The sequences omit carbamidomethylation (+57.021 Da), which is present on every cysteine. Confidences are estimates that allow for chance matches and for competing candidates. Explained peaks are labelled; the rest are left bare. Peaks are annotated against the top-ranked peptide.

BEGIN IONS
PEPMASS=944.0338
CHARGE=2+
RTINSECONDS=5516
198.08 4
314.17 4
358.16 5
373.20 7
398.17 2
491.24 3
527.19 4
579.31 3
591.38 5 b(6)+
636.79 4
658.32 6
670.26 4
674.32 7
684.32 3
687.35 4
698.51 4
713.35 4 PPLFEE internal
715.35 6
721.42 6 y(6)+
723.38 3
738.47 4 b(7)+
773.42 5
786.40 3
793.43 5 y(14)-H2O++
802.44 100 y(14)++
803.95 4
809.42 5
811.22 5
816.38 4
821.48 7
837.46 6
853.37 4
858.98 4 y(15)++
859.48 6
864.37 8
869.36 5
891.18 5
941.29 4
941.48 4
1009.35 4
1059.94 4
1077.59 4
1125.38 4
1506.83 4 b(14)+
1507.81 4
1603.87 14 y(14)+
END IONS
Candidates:
#1 GLLPPLFEEAVLNLFSK | 90%
Mods: none
Chemical formula: C91H143N19O24
Theoretical neutral mass: 1886.0553 Da
Precursor error: -1.2 ppm
Backbone bonds with an ion: 6 of 16
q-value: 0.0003
Precursor neutral mass: 1886.053 Da
Residues whose order the peaks leave open: G1-L2, P4-L6, E8-V11, L12-L14, F15-K17

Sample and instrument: Taxonomy: Arabidopsis thaliana. Protease for the digest: trypsin. Spectra were acquired on maXis.